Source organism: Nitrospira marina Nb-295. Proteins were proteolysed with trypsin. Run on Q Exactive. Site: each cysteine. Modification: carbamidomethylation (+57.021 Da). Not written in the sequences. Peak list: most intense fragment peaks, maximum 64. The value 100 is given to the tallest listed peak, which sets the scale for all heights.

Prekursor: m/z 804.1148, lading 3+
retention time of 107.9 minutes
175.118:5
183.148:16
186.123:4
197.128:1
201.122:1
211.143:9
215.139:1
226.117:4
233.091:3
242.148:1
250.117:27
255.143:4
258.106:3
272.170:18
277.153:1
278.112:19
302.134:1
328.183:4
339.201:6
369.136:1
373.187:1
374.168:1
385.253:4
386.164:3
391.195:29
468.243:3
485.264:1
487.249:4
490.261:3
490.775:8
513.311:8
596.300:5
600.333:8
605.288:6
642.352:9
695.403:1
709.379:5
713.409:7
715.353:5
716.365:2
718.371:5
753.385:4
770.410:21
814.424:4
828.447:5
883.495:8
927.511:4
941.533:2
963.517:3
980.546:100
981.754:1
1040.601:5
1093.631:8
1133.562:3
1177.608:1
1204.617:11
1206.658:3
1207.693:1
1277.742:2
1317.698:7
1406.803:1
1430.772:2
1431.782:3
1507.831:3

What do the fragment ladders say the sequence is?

Since the precursor at m/z 804.1148 has charge 3+, its neutral mass is 2409.323 Da.

y series, read from the C-terminus, beginning at water plus a proton (19.018):
y1 175.118: +156.100 = R
y2 272.170: +97.052 = P
y3 385.253: +113.083 = L/I
y4 513.311: +128.058 = Q
y5 642.352: +129.041 = E
y6 770.410: +128.058 = Q
y7 883.495: +113.085 = L/I
y8 980.546: +97.051 = P
y9 1093.631: +113.085 = L/I
y11 1277.742: +184.111 = maybe A + L/I; order not shown
y12 1406.803: +129.061 = E
Gap from the last y ion to MH+: 1003.53 = an open gap

Take a proton (1.007) as the start and read the b series from the N-terminus:
b2 278.112: +277.105 = maybe N + Y; order not shown
b3 391.195: +113.083 = L/I
b4 490.261: +99.066 = V
b5 605.288: +115.027 = D
b6 718.371: +113.083 = L/I
b? 1204.617: +486.246 = an open gap
b? 1317.698: +113.081 = L/I
b? 1430.772: +113.074 = L/I

Joining the ladders at b 718.371 and y 1406.803: 286.16 = an open gap
Joining the ladders at b 1204.617 and y 1277.742: 71.02 = A

So far the sequence reads [277.105 Da]LVDL[286.16 Da]EALLPLQEQLPR, with masses in place of the unread parts. Any L could be I.

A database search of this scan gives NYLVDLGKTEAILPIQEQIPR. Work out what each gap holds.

NY accounts for the 277.105 gap (calc. 277.106).
GKT accounts for the 286.16 gap (calc. 286.164).
Total: 2409.327 Da calculated, 2409.323 Da from the precursor.

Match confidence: almost certain, 99%
Ion assignments: {"y1": 175.12, "internal LP-CO": 183.15, "internal GK": 186.12, "internal LP": 211.14, "internal IQ": 242.15, "a2": 250.12, "y2-NH3": 255.14, "internal QE": 258.11, "y2": 272.17, "internal YL": 277.15, "b2": 278.11, "internal TEA": 302.13, "internal LVD": 328.18, "internal PIQ": 339.20, "b3-H2O": 373.19, "b3-NH3": 374.17, "y3": 385.25, "internal QEQ": 386.16, "b3": 391.20, "internal PIQE": 468.24, "b4": 490.26, "y8++": 490.78, "y4": 513.31, "internal PIQEQ": 596.30, "b5": 605.29, "y5": 642.35, "internal PIQEQI": 709.38, "b6": 718.37, "y6-NH3": 753.39, "y6": 770.41, "y7": 883.50, "y8-NH3": 963.52, "y8": 980.55, "y9": 1093.63, "b11": 1204.62, "y11": 1277.74, "b12": 1317.70, "y12": 1406.80, "b13": 1430.77, "y13": 1507.83}